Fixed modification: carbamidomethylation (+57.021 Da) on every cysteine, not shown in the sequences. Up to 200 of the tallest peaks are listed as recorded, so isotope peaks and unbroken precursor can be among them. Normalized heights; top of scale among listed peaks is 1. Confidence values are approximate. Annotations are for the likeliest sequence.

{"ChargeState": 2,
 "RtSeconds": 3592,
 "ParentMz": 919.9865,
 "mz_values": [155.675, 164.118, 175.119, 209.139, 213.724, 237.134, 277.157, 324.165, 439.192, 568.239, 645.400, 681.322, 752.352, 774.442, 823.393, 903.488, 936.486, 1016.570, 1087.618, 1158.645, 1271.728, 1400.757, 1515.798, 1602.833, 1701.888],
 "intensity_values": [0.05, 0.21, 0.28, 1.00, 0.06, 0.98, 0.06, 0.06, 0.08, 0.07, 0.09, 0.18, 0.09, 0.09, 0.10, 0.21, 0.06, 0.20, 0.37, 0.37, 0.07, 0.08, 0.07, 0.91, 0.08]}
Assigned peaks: 175.119 y1; 645.400 y6; 774.442 y7; 903.488 y8; 1016.570 y9; 1087.618 y10; 1158.645 y11; 1271.728 y12; 1400.757 y13; 1515.798 y14; 1602.833 y15; 1701.888 y16; 237.134 b2; 324.165 b3; 439.192 b4; 568.239 b5; 681.322 b6; 752.352 b7; 823.393 b8; 936.486 b9; 209.139 a2
Suggested sequence: HVSDELAAIEEAGLTKR (prob. 99%)
Precursor mass error: +2.7 ppm; Backbone bonds with an ion: 12 of 16; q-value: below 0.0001; Measured neutral mass: 1837.958 Da; Order not shown by the fragments: A12-K16

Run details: Species of origin: Microbacterium sp. Sample details: strain: HG3. Protease used: trypsin. MS instrument: Q Exactive HF.